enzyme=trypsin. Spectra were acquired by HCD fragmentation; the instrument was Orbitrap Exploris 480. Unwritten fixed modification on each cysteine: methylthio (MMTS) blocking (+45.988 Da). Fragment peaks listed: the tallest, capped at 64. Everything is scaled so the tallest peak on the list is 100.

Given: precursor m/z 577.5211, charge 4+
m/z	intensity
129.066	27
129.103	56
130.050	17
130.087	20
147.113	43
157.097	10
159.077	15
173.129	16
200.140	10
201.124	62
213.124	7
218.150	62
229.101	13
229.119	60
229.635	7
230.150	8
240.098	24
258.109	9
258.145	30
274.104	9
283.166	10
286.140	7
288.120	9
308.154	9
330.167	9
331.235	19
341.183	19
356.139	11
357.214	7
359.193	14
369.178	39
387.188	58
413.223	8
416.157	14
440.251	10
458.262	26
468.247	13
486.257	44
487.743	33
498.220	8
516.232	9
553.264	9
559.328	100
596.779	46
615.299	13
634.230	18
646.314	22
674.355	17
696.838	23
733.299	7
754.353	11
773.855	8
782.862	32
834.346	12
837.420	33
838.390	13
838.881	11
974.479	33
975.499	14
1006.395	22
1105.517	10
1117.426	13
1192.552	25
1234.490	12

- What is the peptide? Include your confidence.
  VETGVEQGDTVSMHYDPMIAK 0.99

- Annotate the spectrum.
  147.11 y1
218.15 y2
331.24 y3
559.33 y5
674.36 y6
837.42 y7
974.48 y8
487.74 y8(2+)
1105.52 y9
553.26 y9(2+)
369.18 y9(3+)
1192.55 y10
596.78 y10(2+)
646.31 y11(2+)
696.84 y12(2+)
754.35 y13(2+)
782.86 y14(2+)
229.12 b2
330.17 b3
387.19 b4
486.26 b5
615.30 b6
129.10 y1-H2O
130.09 y1-NH3
200.14 y2-H2O
773.86 y14-H2O(2+)
468.25 b5-H2O
201.12 a2
359.19 a4
458.26 a5
157.10 GV internal
159.08 TG internal
229.10 PM internal
240.10 EQ-H2O internal
258.11 EQ internal
258.15 TGV internal
274.10 GDT internal
286.14 GVE internal
288.12 ETG internal
356.14 SMH internal
413.22 PMIA internal
416.16 HYD internal